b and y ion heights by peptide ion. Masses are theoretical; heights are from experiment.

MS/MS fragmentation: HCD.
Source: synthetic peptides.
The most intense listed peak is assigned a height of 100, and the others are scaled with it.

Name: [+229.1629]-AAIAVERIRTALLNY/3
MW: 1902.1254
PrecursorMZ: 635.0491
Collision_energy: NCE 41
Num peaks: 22
182.081 60 y_1
296.124 33 y_2
301.207 40 b_1
372.244 67 b_2
409.208 7 y_3
470.793 30 b_7++
485.328 73 b_3
527.335 63 b_8++
556.366 100 b_4
560.335 37 y_9++
605.385 7 b_9++
655.434 37 b_5
655.909 17 b_10++
674.391 13 y_11++
691.427 23 b_11++
747.970 27 b_12++
766.451 3 y_13++
784.477 50 b_6
801.970 10 y_14++
804.512 13 b_13++
861.533 7 b_14++
963.562 13 y_8

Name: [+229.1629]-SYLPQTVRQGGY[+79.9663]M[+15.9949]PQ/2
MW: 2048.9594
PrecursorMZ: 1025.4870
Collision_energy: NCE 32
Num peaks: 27
147.076 3 y_1
244.129 35 y_2
317.202 19 b_1
391.165 4 y_3
480.266 48 b_2
587.843 6 b_8++
593.350 100 b_3
651.872 6 b_9++
680.383 5 b_10++
690.402 2 b_4
708.893 5 b_11++
729.316 2 y_12++
748.237 2 y_6
818.461 9 b_5
830.408 25 b_12++
876.296 2 y_7
903.926 27 b_13++
919.509 6 b_6
952.452 5 b_14++
1018.577 7 b_7
1032.397 5 y_8
1131.465 2 y_9
1174.678 4 b_8
1232.513 2 y_10
1302.737 2 b_9
1457.624 12 y_12
1570.708 1 y_13

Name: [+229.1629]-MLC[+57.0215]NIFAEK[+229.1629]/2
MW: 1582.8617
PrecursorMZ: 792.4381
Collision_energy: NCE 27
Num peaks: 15
361.211 58 b_1
376.276 95 y_1
474.295 51 b_2
505.318 42 y_2
576.355 46 y_3
634.325 26 b_3
723.424 100 y_4
748.368 30 b_4
836.508 16 y_5
861.452 80 b_5
950.551 27 y_6
1008.521 22 b_6
1079.558 19 b_7
1110.582 44 y_7
1223.666 52 y_8